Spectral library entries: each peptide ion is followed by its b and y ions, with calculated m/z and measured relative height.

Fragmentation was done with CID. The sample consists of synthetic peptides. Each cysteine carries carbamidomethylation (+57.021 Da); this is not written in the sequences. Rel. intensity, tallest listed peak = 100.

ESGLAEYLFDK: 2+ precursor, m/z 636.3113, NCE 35
217.082 2 b2
262.140 11 y2
274.103 2 b3
343.181 2 y5^2
387.187 5 b4
409.208 33 y3
443.221 2 y7^2
458.225 8 b5
499.763 6 y8^2
522.292 26 y4
528.274 11 y9^2
571.790 4 y10^2
587.267 15 b6
685.356 76 y5
750.330 5 b7
814.398 75 y6
863.415 8 b8
885.435 100 y7
998.519 3 y8
1010.483 5 b9
1055.541 11 y9
1125.510 5 b10
1142.573 7 y10

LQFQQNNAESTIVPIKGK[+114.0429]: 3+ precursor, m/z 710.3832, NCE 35
242.150 8 b2
328.708 5 y5^2
378.242 3 y6^2
389.218 5 b3
434.784 2 y7^2
446.272 3 y3
485.308 2 y8^2
517.277 5 b4
528.824 6 y9^2
559.356 3 y4
593.346 2 y10^2
628.864 3 y11^2
645.336 6 b5
656.409 100 y5
685.886 3 y12^2
742.907 4 y13^2
755.477 67 y6
759.378 2 b6
806.936 8 y14^2
868.561 15 y7
870.966 10 y15^2
873.421 3 b7
934.997 5 b17^2
944.458 35 b8
969.609 3 y8
1056.641 8 y9
1073.501 6 b9
1160.533 1 b10
1261.581 4 b11
1374.665 2 b12
1473.733 1 b13

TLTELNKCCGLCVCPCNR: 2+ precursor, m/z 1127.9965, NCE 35
445.229 3 b4
449.193 2 y3
546.245 61 y4
558.313 3 b5
560.760 1 b9^2
568.244 2 y9^2
645.813 2 b11^2
672.356 7 b6
706.276 63 y5
728.275 3 y11^2
792.322 10 y12^2
800.451 5 b7
805.344 24 y6
849.344 20 y13^2
905.886 29 y14^2
960.482 16 b8
965.375 59 y7
970.407 14 y15^2
1020.931 39 y16^2
1040.941 2 b17^2
1077.473 9 y17^2
1078.459 14 y8
1120.513 6 b9
1135.481 13 y9
1177.534 2 b10
1290.618 13 b11
1295.511 57 y10
1450.649 6 b12
1455.542 100 y11
1549.717 18 b13
1583.637 26 y12
1697.680 21 y13
1709.748 19 b14
1810.764 1 y14
1939.806 1 y15

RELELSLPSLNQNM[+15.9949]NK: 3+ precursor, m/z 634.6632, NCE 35
261.156 2 y2
364.701 1 b6^2
382.671 3 y6^2
408.191 3 y3
421.243 6 b7^2
439.213 1 y7^2
469.769 3 b8^2
513.285 5 b9^2
522.234 38 y4
528.278 2 b4
531.256 100 y9^2
569.827 9 b10^2
587.798 4 y10^2
626.848 3 b11^2
641.362 2 b5
650.293 6 y5
687.856 1 y12^2
690.878 11 b12^2
728.394 11 b6
747.899 2 b13^2
764.336 20 y6
821.417 6 b14^2
841.478 68 b7
877.420 3 y7
878.438 11 b15^2
964.452 4 y8
1025.563 3 b9
1061.504 23 y9
1138.647 2 b10